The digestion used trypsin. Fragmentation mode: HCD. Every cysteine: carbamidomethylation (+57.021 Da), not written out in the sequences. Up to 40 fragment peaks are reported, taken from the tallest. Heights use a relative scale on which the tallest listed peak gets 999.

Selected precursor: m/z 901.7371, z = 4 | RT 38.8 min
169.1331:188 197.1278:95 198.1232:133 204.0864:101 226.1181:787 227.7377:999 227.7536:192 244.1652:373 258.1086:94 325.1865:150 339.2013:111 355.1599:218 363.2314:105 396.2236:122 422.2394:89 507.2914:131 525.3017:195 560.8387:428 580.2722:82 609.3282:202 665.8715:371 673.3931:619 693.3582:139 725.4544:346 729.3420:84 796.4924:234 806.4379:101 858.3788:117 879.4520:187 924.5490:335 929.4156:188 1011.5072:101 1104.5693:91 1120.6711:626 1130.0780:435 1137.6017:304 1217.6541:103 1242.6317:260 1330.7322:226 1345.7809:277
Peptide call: EAKPVPQEPQILPSVSTEQEAPQPVQAPASLLPK
ID confidence: 90%
Theoretical neutral mass: 3602.9196 Da; Mass error: -0.1 ppm; Explained intensity: 81%; Cleavages seen: 11 of 33; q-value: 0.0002; Order not fixed by the main ion series: E1-V5, P6-E8, P9-Q10, P13-A21, P22-Q23, P24-V25, P28-L32, P33-K34
Identified fragments:
y2: 244.17
y7: 725.45
y7++: 363.23
y8: 796.49
y9: 924.55
y11: 1120.67
y11++: 560.84
y13: 1345.78
y13++: 673.39
y22++: 1137.60
b5: 525.30
b8: 879.45
b10: 1104.57
b11: 1217.65
b11++: 609.33
b12: 1330.73
b12++: 665.87
b21++: 1130.08
b23++: 1242.63
b5-H2O: 507.29
PV-CO internal: 169.13
PV internal: 197.13
PQ-CO internal: 198.12
PQ internal: 226.12
QE internal: 258.11
VPQ internal: 325.19
PQI internal: 339.20
PQE internal: 355.16
PVQA internal: 396.22
PVPQ internal: 422.24
PQEPQ internal: 580.27
PQEPQI internal: 693.36